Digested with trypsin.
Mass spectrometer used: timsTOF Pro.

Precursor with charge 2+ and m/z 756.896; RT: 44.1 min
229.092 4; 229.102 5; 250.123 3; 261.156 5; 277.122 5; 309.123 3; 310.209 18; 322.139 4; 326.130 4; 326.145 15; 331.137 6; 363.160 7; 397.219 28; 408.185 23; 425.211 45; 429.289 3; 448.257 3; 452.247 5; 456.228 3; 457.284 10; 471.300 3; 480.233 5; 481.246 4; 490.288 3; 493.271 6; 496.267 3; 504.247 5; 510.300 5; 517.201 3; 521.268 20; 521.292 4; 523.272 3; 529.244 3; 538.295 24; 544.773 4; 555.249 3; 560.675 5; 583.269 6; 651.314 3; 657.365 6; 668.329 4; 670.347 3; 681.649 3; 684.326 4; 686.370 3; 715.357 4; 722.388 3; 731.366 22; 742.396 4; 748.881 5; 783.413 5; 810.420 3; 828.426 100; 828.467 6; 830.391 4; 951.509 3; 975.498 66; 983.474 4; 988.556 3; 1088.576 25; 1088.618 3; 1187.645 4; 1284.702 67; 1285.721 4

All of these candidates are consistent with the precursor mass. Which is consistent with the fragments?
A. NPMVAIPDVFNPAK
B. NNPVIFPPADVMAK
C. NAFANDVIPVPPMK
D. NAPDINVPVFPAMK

Option B, NNPVIFPPADVMAK. Number of matched b and y ions: 0 for A, 11 for B, 0 for C and 0 for D.

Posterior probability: 99%
Matched peaks: 229.092 = b2; 310.209 = int(PVI); 326.145 = b3; 397.219 = a4; 408.185 = b4-NH3; 425.211 = b4; 448.257 = y4; 510.300 = a5; 521.268 = b5-NH3; 538.295 = b5; 731.366 = y7; 810.420 = y8-H2O; 828.426 = y8; 975.498 = y9; 1088.576 = y10; 1187.645 = y11; 1284.702 = y12